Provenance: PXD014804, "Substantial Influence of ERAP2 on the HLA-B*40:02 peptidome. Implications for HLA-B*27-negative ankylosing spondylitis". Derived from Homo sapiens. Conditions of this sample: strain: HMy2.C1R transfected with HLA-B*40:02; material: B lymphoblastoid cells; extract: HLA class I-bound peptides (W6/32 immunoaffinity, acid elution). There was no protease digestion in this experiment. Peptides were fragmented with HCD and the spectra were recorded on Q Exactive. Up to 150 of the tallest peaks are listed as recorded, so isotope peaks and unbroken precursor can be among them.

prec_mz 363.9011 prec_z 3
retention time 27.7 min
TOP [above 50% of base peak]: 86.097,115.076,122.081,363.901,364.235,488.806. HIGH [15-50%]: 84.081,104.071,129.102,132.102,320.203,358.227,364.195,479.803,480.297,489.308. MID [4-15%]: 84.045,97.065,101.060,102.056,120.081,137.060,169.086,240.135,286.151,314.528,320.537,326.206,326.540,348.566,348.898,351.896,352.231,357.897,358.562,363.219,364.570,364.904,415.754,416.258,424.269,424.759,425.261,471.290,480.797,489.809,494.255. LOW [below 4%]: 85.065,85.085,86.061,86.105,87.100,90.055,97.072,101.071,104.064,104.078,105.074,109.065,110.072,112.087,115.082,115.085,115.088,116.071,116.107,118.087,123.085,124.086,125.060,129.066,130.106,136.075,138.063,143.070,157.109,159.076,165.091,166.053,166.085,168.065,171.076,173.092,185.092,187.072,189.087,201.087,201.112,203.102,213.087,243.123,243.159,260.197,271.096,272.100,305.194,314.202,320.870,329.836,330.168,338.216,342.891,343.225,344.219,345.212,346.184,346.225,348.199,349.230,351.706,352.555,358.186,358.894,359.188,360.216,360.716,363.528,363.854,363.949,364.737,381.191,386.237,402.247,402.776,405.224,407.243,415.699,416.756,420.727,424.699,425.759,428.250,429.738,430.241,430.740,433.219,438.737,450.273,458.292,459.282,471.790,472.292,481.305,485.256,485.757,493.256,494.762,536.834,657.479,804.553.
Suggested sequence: REFLRKKL 99%
Modified residues: none; Molecular formula: C50H88N16O11; Error: -0.3 ppm; Share of listed intensity explained: 40%; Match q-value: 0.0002; Organism: Homo sapiens; Measured neutral mass: 1088.681 Da; Order not fixed by the main ion series: R1-E2, L4-R5
Ions assigned: 132.102 = y1; 260.197 = y2; 657.479 = y5; 402.776 = y6²⁺; 286.151 = b2; 433.219 = b3; 351.706 = b5²⁺; 415.754 = b6²⁺; 479.803 = b7²⁺; 458.292 = y7-H2O²⁺; 407.243 = b6-NH3²⁺; 471.290 = b7-NH3²⁺; 405.224 = a3; 357.897 = precursor-H2O³⁺; 358.227 = precursor-NH3³⁺; 363.901 = precursor³⁺; 84.045 = imm E-H2O; 84.081 = imm K-NH3; 86.097 = imm L/I; 102.056 = imm E; 112.087 = imm R-NH3; 120.081 = imm F; 85.085 = imm K-NH3 isotope; 87.100 = imm L/I isotope; 358.562 = precursor-NH3³⁺ isotope; 358.894 = precursor-NH3³⁺ 2nd isotope; 364.235 = precursor³⁺ isotope; 364.570 = precursor³⁺ 2nd isotope; 364.904 = precursor³⁺ 3rd isotope; 416.258 = b6²⁺ isotope; 416.756 = b6²⁺ 2nd isotope; 471.790 = b7-NH3²⁺ isotope; 472.292 = b7-NH3²⁺ 2nd isotope